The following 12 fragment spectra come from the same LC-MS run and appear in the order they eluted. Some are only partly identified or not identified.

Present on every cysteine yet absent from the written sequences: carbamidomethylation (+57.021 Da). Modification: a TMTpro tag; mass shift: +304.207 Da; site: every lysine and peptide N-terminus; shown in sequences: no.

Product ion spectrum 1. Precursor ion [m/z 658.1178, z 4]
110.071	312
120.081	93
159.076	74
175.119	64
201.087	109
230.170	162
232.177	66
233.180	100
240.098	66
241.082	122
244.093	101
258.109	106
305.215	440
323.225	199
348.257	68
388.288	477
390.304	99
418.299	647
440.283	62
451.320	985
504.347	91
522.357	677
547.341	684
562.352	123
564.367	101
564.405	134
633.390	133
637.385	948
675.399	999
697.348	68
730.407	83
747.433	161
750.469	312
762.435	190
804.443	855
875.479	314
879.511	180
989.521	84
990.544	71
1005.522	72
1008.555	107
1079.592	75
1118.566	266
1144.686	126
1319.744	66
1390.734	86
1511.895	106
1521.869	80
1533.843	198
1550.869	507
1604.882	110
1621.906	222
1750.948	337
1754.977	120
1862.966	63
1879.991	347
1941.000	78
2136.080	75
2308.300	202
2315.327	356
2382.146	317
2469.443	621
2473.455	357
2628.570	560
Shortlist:
1. IEQEANEKAEEIDAK, almost certain
Formula: C95[13C]21H192N22[15N]6O39
Calculated mass: 2628.4428 Da
Mass error: -0.3 ppm
Backbone bonds with an ion: 14 of 14
Specificity: one end was not made by the enzyme
Peaks accounted for:
201.09  int. EA
240.10  int. EQ-18
244.09  int. NE
258.11  int. EQ
305.22  whole tag
390.30  a1
418.30  b1
451.32  y1
504.35  y2-18
522.36  y2
547.34  b2
562.35  int. EK
633.39  int. EKA
637.39  y3
675.40  b3
747.43  int. ANEK
750.47  y4
762.44  int. EKAE
804.44  b4
875.48  b5
879.51  y5
989.52  b6
990.54  y6-18
1008.56  y6
1079.59  y7
1118.57  b7
1511.90  y8
1533.84  b8-17
1550.87  b8
1604.88  b9-17
1621.91  b9
1750.95  b10
1754.98  y10
1862.97  b11-17
1879.99  b11

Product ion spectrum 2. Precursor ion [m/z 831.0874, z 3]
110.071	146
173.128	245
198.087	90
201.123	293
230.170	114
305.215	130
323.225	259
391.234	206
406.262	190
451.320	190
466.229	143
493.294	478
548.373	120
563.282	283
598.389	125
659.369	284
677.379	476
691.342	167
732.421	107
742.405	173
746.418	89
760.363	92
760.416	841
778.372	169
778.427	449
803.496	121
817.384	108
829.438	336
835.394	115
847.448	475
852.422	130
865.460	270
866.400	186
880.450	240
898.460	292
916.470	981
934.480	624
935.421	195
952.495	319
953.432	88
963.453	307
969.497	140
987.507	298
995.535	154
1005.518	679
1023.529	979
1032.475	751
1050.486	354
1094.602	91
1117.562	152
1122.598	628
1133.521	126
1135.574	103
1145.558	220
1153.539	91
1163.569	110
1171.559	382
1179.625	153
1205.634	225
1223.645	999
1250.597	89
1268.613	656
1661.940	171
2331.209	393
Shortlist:
1. TSPSTSSAVTPPPVGN[+0.9840]QSGQSIS, more likely than not
2. TSPSTSSAVTPPPVGNQ[+0.9840]SGQSIS, less likely
3. TSPSTSSAVTPPPVGNQSGQ[+0.9840]SIS, less likely
Peaks accounted for, assuming the first:
201.12  y2-18
305.22  whole tag
391.23  int. PPPV
406.26  b1
466.23  int. PPVGN[+0.9840]
493.29  b2
563.28  int. PPPVGN[+0.9840]
659.37  b4-18
677.38  b4
760.42  b5-18
778.43  b5
847.45  b6-18
865.46  b6
934.48  b7-18
952.50  b7
995.54  a8
1005.52  b8-18
1023.53  b8
1094.60  a9
1122.60  b9
1153.54  y12-18
1171.56  y12
1205.63  b10-18
1223.65  b10
1250.60  y13-18
1268.61  y13

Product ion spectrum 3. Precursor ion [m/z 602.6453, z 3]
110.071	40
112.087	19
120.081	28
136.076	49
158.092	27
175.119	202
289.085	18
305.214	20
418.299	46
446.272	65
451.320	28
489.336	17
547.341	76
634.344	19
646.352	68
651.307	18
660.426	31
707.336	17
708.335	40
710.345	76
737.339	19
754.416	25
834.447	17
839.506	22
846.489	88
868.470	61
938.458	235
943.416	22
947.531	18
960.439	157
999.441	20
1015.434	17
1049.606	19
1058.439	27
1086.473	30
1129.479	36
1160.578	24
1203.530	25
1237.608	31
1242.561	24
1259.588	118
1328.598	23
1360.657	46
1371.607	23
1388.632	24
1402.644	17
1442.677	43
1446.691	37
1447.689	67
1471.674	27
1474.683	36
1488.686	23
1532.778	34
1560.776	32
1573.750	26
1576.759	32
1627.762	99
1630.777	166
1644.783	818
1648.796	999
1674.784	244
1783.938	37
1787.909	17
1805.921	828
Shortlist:
1. LELADYEAESLAR plus a sodium ion in place of a proton (+21.982 Da), site not determined, highly likely
Peaks accounted for:
112.09  immonium R-17
136.08  immonium Y
158.09  y1-17
175.12  y1
305.21  whole tag
418.30  b1
446.27  y4
547.34  b2
646.35  y6
660.43  b3
868.47  b5
938.46  y8
1058.44  y9-17
1129.48  y10-17
1160.58  b7
1242.56  y11-17
1259.59  y11
1360.66  b9
1371.61  y12-17
1388.63  y12
1447.69  b10
1532.78  a11
1560.78  b11
1805.92  precursor

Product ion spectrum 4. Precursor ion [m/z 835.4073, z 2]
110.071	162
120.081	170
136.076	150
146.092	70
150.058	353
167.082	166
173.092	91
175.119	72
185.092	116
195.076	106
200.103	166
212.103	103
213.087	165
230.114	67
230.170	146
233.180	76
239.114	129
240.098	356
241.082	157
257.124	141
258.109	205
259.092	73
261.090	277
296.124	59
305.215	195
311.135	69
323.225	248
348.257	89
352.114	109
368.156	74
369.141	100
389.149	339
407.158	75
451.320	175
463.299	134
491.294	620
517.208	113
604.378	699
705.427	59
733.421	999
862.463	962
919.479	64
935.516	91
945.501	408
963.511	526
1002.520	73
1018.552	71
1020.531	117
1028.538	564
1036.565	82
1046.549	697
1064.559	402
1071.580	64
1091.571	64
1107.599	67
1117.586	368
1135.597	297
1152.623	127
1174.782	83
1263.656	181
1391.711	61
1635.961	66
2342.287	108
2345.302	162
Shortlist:
1. WIEETTAQQEM, almost certain
Formula: C66[13C]7H113N15[15N]2O25S
Calculated mass: 1668.7990 Da
Mass error: +0.6 ppm
Backbone bonds with an ion: 10 of 10
Specificity: one end was not made by the enzyme
Peaks accounted for:
150.06  y1
173.09  int. TA
200.10  int. AQ
230.11  int. QE-28
240.10  int. QE-18
241.08  int. EE-18
257.12  int. QQ
258.11  int. QE
259.09  int. EE
261.09  y2-18
305.22  whole tag
389.15  y3-18
407.16  y3
463.30  a1
491.29  b1
517.21  y4-18
604.38  b2
705.43  a3
733.42  b3
862.46  b4
935.52  a5
945.50  b5-18
963.51  b5
1036.57  a6
1046.55  b6-18
1064.56  b6
1107.60  a7
1117.59  b7-18
1135.60  b7
1263.66  b8
1391.71  b9

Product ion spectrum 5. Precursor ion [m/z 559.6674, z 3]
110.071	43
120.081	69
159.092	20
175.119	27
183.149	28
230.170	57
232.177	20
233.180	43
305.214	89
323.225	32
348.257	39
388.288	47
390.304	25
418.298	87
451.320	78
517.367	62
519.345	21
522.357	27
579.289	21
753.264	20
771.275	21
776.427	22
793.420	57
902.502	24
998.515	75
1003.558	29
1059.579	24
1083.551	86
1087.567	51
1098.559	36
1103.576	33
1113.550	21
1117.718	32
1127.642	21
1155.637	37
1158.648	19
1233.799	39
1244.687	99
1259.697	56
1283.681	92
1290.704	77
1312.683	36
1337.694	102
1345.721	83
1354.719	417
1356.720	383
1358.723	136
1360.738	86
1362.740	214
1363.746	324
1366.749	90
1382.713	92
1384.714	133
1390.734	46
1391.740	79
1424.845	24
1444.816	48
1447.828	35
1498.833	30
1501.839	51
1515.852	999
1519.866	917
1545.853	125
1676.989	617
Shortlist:
1. LTVCILEAK and a sodium ion in place of a proton (+21.982 Da), position not fixed by the fragments, less likely
Peaks accounted for:
305.21  whole tag
390.30  a1
418.30  b1
451.32  y1
519.35  b2
522.36  y2
1059.58  y6
1127.64  a7
1155.64  b7
1158.65  y7
1259.70  y8
1676.99  precursor

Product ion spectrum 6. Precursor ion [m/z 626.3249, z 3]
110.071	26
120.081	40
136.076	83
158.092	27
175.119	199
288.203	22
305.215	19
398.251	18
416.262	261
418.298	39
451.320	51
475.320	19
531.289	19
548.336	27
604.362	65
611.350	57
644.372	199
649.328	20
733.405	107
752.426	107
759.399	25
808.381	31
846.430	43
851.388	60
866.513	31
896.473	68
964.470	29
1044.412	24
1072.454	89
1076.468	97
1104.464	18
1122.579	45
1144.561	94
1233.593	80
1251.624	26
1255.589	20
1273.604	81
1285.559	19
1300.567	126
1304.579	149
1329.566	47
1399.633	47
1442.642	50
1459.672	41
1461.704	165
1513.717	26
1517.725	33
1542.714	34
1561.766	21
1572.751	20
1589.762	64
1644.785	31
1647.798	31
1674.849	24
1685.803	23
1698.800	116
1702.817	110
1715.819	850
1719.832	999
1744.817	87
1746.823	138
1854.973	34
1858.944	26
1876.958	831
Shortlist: unassigned

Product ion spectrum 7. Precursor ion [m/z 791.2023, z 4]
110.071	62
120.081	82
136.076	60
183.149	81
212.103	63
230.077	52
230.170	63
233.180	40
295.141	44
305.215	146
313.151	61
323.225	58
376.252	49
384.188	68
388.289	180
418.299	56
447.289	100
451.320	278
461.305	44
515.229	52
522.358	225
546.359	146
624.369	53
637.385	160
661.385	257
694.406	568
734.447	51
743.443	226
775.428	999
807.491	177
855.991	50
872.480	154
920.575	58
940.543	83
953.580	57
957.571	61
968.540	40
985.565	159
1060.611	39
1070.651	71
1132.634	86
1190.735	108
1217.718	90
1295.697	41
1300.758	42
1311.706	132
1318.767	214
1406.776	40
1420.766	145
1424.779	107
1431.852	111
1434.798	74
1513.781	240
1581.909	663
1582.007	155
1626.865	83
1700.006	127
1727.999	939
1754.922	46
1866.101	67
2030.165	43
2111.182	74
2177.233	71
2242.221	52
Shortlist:
1. AAVDNPIFYKPNTAMLLGDAK, almost certain
Formula: C126[13C]21H236N28[15N]6O39S
Calculated mass: 3160.7776 Da
Mass error: +0.8 ppm
Backbone bonds with an ion: 17 of 20
Specificity: one end was not made by the enzyme
Peaks accounted for:
120.08  immonium F
136.08  immonium Y
212.10  int. NP
230.08  int. DN
295.14  int. PNT-18
305.22  whole tag
313.15  int. PNT
376.25  b1
384.19  int. PNTA
447.29  b2
451.32  y1
515.23  int. PNTAM
522.36  y2
546.36  b3
637.39  y3
661.39  b4
694.41  y4
743.44  int. FYK
775.43  b5
807.49  y5
855.99  b10-17^2+
872.48  b6
920.58  y6
953.58  int. PIFYK
957.57  a7
968.54  b7-17
985.57  b7
1132.63  b8
1295.70  b9
1311.71  b19-18^2+
1434.80  y11
1700.01  a10
1728.00  b10
2030.17  y13
2111.18  b14
2177.23  y14
2242.22  b15

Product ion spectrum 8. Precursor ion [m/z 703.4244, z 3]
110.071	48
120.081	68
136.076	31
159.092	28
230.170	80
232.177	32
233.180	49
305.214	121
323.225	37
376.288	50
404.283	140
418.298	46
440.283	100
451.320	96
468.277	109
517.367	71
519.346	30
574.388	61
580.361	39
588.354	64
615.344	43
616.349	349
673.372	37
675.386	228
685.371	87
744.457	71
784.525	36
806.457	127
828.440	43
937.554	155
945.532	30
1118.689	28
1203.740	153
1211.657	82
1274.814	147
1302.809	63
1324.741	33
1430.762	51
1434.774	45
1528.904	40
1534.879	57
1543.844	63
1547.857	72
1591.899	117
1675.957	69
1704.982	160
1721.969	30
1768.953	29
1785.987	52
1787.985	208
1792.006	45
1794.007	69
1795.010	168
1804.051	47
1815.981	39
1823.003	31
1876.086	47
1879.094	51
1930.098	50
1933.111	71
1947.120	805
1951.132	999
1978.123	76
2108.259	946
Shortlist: unknown

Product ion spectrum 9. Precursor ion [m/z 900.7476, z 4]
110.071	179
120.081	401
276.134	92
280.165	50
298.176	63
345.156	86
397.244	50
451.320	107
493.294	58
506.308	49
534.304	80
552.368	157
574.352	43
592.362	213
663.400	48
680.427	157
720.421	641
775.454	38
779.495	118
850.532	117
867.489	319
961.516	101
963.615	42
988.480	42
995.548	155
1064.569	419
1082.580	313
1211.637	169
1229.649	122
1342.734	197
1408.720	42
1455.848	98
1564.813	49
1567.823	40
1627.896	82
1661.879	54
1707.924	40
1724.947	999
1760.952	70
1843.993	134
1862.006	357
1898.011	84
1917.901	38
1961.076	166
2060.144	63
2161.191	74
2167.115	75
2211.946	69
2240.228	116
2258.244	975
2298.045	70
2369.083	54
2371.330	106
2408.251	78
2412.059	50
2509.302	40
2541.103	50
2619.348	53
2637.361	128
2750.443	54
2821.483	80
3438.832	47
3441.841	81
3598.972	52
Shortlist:
1. TSVQFQSFLPTVVHPGDLQTQLAVQTK with a sodium ion in place of a proton (+21.982 Da); the site is not settled, highly likely
Peaks accounted for:
110.07  immonium H
120.08  immonium F
276.13  int. QF
280.17  int. PTV-18
298.18  int. PTV
397.24  int. PTVV
451.32  y1
493.29  b2
534.30  int. PTVVH
552.37  y2
574.35  b3-18
592.36  b3
663.40  y3-17
680.43  y3
720.42  b4
779.50  y4
850.53  y5
867.49  b5
963.62  y6
995.55  b6
1064.57  b7-18
1082.58  b7
1211.64  b8-18
1229.65  b8
1342.73  b9
1627.90  y12
1707.92  y13-17
1724.95  y13
1843.99  y14-18
1862.01  y14
1961.08  y15
2060.14  y16
2161.19  y17
2167.12  b17
2240.23  y18-18
2258.24  y18
2371.33  y19
2408.25  b19
2509.30  b20
2619.35  b21-18
2637.36  b21
2750.44  b22
2821.48  b23

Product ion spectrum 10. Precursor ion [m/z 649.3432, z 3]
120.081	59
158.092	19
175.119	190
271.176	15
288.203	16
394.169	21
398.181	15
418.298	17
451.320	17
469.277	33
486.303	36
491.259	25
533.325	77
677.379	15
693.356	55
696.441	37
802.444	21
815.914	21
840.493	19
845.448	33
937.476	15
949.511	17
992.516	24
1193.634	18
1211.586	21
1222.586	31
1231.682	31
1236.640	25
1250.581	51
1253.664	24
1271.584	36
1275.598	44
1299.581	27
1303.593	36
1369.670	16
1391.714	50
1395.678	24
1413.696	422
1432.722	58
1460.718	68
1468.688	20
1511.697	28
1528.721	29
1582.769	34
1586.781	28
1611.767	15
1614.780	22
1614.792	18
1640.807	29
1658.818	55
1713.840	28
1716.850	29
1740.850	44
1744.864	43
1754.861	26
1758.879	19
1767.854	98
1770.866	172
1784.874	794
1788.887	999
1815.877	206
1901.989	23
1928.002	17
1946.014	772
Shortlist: unassigned

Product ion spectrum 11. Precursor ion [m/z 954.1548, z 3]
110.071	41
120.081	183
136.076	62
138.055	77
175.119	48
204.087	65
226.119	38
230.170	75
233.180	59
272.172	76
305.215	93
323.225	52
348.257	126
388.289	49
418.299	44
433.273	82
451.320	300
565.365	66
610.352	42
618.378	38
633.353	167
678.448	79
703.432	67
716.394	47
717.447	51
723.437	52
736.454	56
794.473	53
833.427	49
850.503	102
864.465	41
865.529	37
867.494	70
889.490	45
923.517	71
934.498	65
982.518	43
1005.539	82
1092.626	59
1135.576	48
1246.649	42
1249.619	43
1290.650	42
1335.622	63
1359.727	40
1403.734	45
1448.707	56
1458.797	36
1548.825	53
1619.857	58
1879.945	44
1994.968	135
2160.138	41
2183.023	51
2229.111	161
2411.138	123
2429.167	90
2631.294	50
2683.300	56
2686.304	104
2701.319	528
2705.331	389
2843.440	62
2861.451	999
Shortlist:
1. TFYFAAEN[+0.9840]LQEMNMWLNK at M+1, about even
2. TFYFAAENLQEMNMWLNK at M+2, less likely
Peaks accounted for, assuming the first:
120.08  immonium F
136.08  immonium Y
305.22  whole tag
451.32  y1
565.37  y2
678.45  y3
716.39  b3
934.50  b5
1005.54  b6
1249.62  b8

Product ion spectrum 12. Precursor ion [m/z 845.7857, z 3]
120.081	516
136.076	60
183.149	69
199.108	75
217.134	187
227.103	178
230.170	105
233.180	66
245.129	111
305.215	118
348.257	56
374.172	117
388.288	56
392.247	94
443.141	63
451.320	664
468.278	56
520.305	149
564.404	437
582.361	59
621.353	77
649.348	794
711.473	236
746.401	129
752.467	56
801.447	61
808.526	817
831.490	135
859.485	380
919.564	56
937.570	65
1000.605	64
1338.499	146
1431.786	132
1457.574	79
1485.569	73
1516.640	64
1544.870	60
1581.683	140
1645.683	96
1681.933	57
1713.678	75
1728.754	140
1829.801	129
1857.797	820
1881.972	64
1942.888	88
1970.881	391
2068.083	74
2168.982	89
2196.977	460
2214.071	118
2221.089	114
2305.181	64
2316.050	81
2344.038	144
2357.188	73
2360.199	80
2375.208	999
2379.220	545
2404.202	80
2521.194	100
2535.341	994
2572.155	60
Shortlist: unidentified

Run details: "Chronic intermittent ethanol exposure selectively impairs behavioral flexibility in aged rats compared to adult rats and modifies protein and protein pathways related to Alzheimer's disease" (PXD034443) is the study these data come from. The specimen is from Rattus norvegicus. Experimental condition: material: hippocampus; time: aged (70 weeks old at start); tmt mix: ethanol gavage and water gavage rats; fraction: 15. The enzyme used for digestion was trypsin. For these measurements the instrument was Q Exactive HF.